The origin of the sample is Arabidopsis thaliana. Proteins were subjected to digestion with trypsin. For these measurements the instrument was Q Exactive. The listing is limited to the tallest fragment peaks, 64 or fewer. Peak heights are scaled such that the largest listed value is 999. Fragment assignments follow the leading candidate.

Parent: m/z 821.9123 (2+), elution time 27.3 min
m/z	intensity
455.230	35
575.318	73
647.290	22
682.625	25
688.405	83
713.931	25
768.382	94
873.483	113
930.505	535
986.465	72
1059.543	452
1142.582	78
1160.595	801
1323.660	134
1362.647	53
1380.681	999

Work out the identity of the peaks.
575.318 -> y5 | 688.405 -> y6 +L | 873.483 -> y8 +GQ | 930.505 -> y9 +G | 1059.543 -> y10 +E | 1160.595 -> y11 +T | 1323.660 -> y12 +Y | 1380.681 -> y13 +G | 1142.582 -> y11-H2O

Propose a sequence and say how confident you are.
YVGYTEGGQLTEAVR
Confidence in the match: 0.99

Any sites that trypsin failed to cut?
No, none.

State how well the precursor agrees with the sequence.
The calculated m/z comes out at 821.9072, for an error of +6.2 ppm.

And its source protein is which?
Chaperone protein ClpC1, chloroplastic (CLPC1, Q9FI56), residues 693 to 707; it is shared, with other genes numbering 4.

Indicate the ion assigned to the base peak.
Ion: y13. m/z: 1380.681. Corresponds to the last 13 residues (GYTEGGQLTEAVR), charge 1+.